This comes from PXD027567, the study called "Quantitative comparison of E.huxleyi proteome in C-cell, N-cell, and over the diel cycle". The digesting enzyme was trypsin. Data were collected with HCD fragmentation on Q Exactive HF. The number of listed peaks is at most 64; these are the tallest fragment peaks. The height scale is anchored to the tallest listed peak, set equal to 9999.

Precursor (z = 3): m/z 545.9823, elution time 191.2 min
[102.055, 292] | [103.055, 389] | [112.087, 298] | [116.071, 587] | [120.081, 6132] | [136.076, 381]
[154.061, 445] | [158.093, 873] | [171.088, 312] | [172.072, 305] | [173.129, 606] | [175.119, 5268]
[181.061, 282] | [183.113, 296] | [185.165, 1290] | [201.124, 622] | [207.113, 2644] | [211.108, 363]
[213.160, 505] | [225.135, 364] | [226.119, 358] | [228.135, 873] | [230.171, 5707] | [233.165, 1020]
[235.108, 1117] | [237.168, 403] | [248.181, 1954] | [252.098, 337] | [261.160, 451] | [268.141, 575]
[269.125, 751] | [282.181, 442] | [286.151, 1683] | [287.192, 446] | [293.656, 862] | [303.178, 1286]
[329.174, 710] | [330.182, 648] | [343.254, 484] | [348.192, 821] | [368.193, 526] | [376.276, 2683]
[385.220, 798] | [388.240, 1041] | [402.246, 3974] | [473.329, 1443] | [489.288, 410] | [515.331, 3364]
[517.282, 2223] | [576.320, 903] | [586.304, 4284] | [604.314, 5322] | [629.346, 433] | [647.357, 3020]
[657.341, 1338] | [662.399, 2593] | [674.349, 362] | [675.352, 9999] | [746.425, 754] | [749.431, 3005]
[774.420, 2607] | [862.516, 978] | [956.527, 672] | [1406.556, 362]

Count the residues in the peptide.
13 residues long.

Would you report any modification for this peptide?
Yes. Mods: a TMT 6/10/11-plex tag on the N-terminus.

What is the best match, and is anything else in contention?
* [TMT6plex]-GTESAVLSFIVQR | 99%

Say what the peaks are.
m/z 102.055: immonium E
m/z 112.087: immonium R-NH3
m/z 120.081: immonium F
m/z 158.093: y1-NH3
m/z 173.129: int LS-CO
m/z 175.119: y1
m/z 183.113: int LS-H2O
m/z 185.165: int VL-CO
m/z 201.124: int LS
m/z 207.113: int SF-CO
m/z 213.160: int VL
m/z 228.135: int VQ
m/z 230.171: intact tag
m/z 233.165: int FI-CO
m/z 235.108: int SF
m/z 261.160: int FI
m/z 286.151: y2-NH3
m/z 287.192: b1
m/z 303.178: y2
m/z 330.182: int LSF-H2O
m/z 348.192: int LSF
m/z 385.220: y3-NH3
m/z 388.240: b2
m/z 402.246: y3
m/z 489.288: a3
m/z 515.331: y4
m/z 517.282: b3
m/z 576.320: a4
m/z 586.304: b4-H2O
m/z 604.314: b4
m/z 647.357: a5
m/z 657.341: b5-H2O
m/z 662.399: y5
m/z 675.352: b5
m/z 746.425: a6
m/z 749.431: y6
m/z 774.420: b6
m/z 862.516: y7
m/z 956.527: b8-H2O

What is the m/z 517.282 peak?
You are looking at b3 at m/z 517.282, which corresponds to the first 3 residues (GTE), charge 1+.

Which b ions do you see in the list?
b1, b2, b3, b4, b5 and b6.

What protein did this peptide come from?
Multifunctional fusion protein (rbcS, Q4G3F3), residues 90 to 102.

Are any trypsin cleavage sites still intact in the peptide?
None were missed.